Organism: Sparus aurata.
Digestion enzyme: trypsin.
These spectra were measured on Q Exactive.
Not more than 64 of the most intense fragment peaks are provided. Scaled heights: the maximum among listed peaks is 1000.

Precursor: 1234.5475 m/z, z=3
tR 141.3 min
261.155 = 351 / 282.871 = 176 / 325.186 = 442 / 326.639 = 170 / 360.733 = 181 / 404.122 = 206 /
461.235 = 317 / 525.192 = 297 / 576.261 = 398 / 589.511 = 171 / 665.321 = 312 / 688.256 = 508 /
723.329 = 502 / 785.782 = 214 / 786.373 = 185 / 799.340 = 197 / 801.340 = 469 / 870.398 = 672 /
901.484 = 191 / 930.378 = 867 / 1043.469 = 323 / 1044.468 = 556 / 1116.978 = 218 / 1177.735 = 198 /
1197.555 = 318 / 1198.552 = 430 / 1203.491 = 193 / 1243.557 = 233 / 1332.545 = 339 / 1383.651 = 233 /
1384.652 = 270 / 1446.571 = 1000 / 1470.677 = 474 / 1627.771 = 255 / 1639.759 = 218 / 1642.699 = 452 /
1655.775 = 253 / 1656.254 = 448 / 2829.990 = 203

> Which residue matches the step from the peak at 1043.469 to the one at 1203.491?
Delta = 160.022; match: cysteine (C) with carbamidomethylation (residue mass 160.031).

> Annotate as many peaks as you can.
y2 +NK (261.155), y4 +EA (461.235), y5 +D (576.261), y6 +F (723.329), y7 +F (870.398), y10 +NNV (1197.555), y12 +SV (1383.651), y13 +S (1470.677), y15 +NA (1655.775), b4 (525.192), b5 +Y (688.256), b6 +L (801.340), b7 +E (930.378), b8 +L (1043.469), b9 +C(cam) (1203.491), b10 +E (1332.545), b11 +N (1446.571), b13 +PV (1642.699), int(PVQ) (325.186), int(C(cam)EN) (404.122), y10 isotope (1198.552), y12 isotope (1384.652)

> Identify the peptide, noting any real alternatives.
(ac)-SEEHYLELC(cam)ENPVQFENASSVNNVFFDEANK, confident, 99%

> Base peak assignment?
The signal at m/z 1446.571 is annotated b11: the first 11 residues (SEEHYLELCEN), charge 1+.

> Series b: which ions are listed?
b4, b5, b6, b7, b8, b9, b10, b11 and b13.

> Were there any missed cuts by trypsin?
No missed sites.